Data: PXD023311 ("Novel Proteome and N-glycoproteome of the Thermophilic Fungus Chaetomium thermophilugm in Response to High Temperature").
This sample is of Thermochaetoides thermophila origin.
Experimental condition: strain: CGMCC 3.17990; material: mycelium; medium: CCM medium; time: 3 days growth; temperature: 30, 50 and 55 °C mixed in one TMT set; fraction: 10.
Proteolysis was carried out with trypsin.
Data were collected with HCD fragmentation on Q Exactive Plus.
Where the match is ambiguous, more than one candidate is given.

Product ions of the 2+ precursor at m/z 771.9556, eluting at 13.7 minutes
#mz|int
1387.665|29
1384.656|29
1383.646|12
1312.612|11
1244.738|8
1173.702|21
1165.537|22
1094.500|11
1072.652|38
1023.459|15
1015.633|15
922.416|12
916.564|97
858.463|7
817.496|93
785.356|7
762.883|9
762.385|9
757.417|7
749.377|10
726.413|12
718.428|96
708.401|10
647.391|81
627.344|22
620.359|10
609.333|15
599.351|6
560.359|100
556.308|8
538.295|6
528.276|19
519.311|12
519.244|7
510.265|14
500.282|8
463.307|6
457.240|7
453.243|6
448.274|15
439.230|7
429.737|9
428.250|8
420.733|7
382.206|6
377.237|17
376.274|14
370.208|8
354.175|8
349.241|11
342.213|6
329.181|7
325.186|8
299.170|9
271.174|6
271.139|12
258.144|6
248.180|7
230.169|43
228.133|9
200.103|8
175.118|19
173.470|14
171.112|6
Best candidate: VAGAATGVVVASPSK[TMT6plex] (prob. 99%)
PTMs: a TMT 6/10/11-plex tag on K15
Formula: C65[13C]4H120N17[15N]O21
Calculated mass: 1541.8980 Da
Intensity explained: 68%
Bond coverage: 13 of 14
Source protein: Glucoamylase (CTHT_0002240, G0RZA2)
Residues: 95-109
Species: Chaetomium thermophilum
Neutral mass: 1541.897 Da
Fragment matches:
ion	m/z
b2	171.112
int. AGA	200.103
b3	228.133
whole tag	230.169
int. TGV	258.144
int. AGAA	271.139
a4	271.174
b4	299.170
int. ATGV	329.181
a5	342.213
b5	370.208
y1	376.274
b6-H2O	453.243
y2	463.307
a7	500.282
b7-H2O	510.265
b7	528.276
y3	560.359
a8	599.351
b8-H2O	609.333
b8	627.344
y4	647.391
b9-H2O	708.401
y5	718.428
b9	726.413
y6	817.496
y7	916.564
y8	1015.633
y9	1072.652
y10	1173.702
y11	1244.738